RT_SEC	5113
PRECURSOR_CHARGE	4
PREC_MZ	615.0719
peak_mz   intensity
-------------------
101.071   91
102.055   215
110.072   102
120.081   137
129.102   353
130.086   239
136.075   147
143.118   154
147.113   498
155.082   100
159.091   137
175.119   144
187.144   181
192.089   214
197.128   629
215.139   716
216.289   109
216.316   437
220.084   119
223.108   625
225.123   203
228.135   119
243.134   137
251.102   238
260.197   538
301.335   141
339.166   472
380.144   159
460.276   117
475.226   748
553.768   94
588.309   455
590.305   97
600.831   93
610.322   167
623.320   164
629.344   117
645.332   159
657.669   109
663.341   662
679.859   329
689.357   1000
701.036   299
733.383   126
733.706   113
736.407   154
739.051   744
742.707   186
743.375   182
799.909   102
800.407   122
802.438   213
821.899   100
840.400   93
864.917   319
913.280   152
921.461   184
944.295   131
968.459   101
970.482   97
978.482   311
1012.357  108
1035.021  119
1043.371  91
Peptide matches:
1) ELNLCREQLLEREEEIAELK 99%
Mods: none
Molecular formula: C104H177N29O37S
Calculated monoisotopic mass: 2456.2581 Da
Intensity explained: 40%
Cleavages seen: 10 of 19
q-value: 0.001
Protein: Liprin-alpha-3 (Ppfia3, P60469)
Location: 88-107
Protein's organism: Mus musculus
Labelled peaks: y1 = 147.113; y2 = 260.197; y4 = 460.276; y10^2 = 623.320; y11^2 = 679.859; y12^2 = 736.407; y16^3 = 663.341; y17^3 = 701.036; y18^3 = 739.051; b2 = 243.134; b17^2 = 1035.021; y1-H2O = 129.102; y1-NH3 = 130.086; b2-H2O = 225.123; b3-H2O = 339.166; b7-H2O = 840.400; b8-H2O = 968.459; a1 = 102.055; a2 = 215.139; immonium Q = 101.071

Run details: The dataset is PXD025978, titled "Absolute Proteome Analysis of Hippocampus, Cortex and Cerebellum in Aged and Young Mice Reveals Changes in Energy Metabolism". Organism of origin: Mus musculus. Label-free total protein approach proteomics comparing young (1 month) and aged (22 month) mouse brains. Hippocampus, frontal cortex and cerebellum from five animals per age group were analysed to assess age-related changes in energy metabolism and neurotransmission proteins. The sample: strain: C57BL/10J; extract: SDS lysate, MED FASP LysC and trypsin digest. Protein digestion was performed with trypsin. Run on Q Exactive HF, fragmented with HCD.